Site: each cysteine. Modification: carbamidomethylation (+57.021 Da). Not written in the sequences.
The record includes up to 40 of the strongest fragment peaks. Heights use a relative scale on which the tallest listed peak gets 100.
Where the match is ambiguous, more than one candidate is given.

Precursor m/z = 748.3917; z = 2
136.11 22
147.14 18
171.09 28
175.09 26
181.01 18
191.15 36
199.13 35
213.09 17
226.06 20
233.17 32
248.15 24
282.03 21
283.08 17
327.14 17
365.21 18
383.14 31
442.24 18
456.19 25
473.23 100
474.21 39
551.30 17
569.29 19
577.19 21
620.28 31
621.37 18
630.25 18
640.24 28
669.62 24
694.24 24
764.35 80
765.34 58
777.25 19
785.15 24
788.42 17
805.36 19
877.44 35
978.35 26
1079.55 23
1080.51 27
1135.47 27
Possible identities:
1. AFPTTTIGSFPQTK	99%
Modified residues: none
Chemical formula: C69H106N16O21
Explained intensity: 43%
Cleavages seen: 8 of 13
Measured neutral mass: 1494.769 Da
Termini: one end was not made by the enzyme
Explained peaks:
| m/z | ion |
|---|---|
| 147.14 | y1 +K |
| 248.15 | y2 +T |
| 473.23 | y4 +PQ |
| 620.28 | y5 +F |
| 764.35 | y7 +GS |
| 383.14 | y7²⁺ |
| 877.44 | y8 +I |
| 978.35 | y9 +T |
| 1079.55 | y10 +T |
| 456.19 | y4-NH3 |
| 630.25 | y12-H2O²⁺ |
| 191.15 | a2 |
| 474.21 | y4 M+1 |

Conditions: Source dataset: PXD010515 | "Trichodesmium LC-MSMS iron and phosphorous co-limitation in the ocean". The analysed material came from Trichodesmium erythraeum IMS101. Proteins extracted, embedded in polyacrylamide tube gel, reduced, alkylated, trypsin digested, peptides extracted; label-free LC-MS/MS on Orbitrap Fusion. Experimental condition: strain: IMS101. The peptides come from proteins digested with trypsin. The experiment used Orbitrap Fusion as its mass spectrometer. Fragment m/z values are accurate only to about 0.5.